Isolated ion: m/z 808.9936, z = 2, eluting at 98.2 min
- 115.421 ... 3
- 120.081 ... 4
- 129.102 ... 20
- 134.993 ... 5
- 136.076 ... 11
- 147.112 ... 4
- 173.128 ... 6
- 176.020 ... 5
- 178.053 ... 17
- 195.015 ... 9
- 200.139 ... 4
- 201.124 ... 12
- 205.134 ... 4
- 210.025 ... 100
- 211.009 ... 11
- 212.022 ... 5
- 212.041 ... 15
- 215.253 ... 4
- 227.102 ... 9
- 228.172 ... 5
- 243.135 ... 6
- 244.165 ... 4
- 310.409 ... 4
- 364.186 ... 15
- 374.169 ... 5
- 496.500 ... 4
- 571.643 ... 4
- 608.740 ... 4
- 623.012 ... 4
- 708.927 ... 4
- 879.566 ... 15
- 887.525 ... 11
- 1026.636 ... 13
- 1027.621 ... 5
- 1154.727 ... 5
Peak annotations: {"147.112": "y1 +K", "244.165": "y2 +P", "879.566": "y8", "1026.636": "y9 +F", "1154.727": "y10 +K", "708.927": "y12++ +YV", "201.124": "b2 +SI", "364.186": "b3 +Y", "129.102": "y1-H2O", "173.128": "a2", "120.081": "immonium F", "136.076": "immonium Y"}
Proposed peptide: SIYVKFPLLKPSPK - very strong
Elemental formula: C80H129N17O18
Backbone bonds with an ion: 7 of 13
Source protein: Isoleucine--tRNA ligase, mitochondrial (IARS2, Q9NSE4)
Location: 268-281
Residues whose order the peaks leave open: S1-I2, P7-S12

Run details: The study covers Homo sapiens and Mus musculus. The protease here was trypsin. Recorded on Q Exactive.